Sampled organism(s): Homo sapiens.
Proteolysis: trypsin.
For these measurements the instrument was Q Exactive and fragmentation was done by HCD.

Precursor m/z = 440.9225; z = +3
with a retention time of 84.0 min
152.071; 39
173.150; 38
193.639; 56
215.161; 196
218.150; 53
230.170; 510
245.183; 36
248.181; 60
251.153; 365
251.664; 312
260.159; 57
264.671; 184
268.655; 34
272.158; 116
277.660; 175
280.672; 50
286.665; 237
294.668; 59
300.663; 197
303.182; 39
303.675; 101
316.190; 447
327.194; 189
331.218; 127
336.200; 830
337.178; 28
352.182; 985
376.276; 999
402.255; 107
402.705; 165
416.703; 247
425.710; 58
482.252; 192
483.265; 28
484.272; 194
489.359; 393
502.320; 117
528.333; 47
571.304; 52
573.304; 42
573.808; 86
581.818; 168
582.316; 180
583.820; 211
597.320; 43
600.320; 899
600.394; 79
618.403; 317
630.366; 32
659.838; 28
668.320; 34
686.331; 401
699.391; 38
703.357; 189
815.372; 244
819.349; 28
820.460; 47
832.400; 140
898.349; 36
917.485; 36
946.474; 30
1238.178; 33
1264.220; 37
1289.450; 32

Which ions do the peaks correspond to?
y1 376.276; y2 489.359; y2^2 245.183; y3 618.403; y5 820.460; b1^2 193.639; b2^2 251.153; b3^2 294.668; b4 703.357; b4^2 352.182; b5 832.400; b5^2 416.703; y3-H2O 600.394; y6-H2O 917.485; b2-NH3 484.272; b3-NH3 571.304; b4-NH3 686.331; b5-NH3 815.372; tag ion 230.170

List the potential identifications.
[TMT6plex]-RDSDELK[TMT6plex]
Match probability: 0.98